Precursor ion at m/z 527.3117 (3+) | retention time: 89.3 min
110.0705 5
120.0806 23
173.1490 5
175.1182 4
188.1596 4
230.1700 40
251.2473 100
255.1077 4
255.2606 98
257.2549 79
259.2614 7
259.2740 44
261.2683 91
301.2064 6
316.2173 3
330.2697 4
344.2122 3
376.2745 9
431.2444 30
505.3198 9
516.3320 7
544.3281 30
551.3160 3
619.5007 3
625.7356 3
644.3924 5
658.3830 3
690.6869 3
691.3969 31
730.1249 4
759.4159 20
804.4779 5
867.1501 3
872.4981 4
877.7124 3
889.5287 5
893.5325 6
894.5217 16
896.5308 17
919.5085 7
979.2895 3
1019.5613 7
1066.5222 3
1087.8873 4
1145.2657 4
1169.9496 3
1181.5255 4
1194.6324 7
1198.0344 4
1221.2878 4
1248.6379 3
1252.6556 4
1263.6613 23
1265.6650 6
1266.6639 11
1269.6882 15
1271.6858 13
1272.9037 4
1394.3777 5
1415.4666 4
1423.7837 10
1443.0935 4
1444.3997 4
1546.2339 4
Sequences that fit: {"(tmt)-NSLFIDREK(tmt)": 0.50, "(tmt)-NSIFIDREK(tmt)": 0.50}
I/L variants: identical fragment masses.
Matched peaks, assuming the first: tag ion = 230.1700, b4 = 691.3969, b3 = 544.3281, b2 = 431.2444, immonium F = 120.0806, y4-NH3 = 759.4159, y2 = 505.3198, y1 = 376.2745, a3 = 516.3320, b6 = 919.5085, y6-NH3 = 1019.5613, y3-NH3 = 644.3924, b5 = 804.4779, y5 = 889.5287, y5-NH3 = 872.4981, b1 = 344.2122, a1 = 316.2173

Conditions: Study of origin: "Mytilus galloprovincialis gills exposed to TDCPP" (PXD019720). The sample was prepared from Mytilus galloprovincialis. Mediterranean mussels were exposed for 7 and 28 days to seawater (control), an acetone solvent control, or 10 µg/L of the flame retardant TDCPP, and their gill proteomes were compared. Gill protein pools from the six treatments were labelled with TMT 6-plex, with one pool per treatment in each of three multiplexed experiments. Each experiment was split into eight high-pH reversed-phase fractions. Sample details: run type: fraction series; material: gills; mixed conditions: control, solvent control (acetone) and TDCPP 10 µg/L at 7 and 28 days; extract: high pH reversed-phase peptide fraction; fraction: fraction 5. The proteins had been digested by trypsin. Instrument for these spectra: LTQ Orbitrap Elite.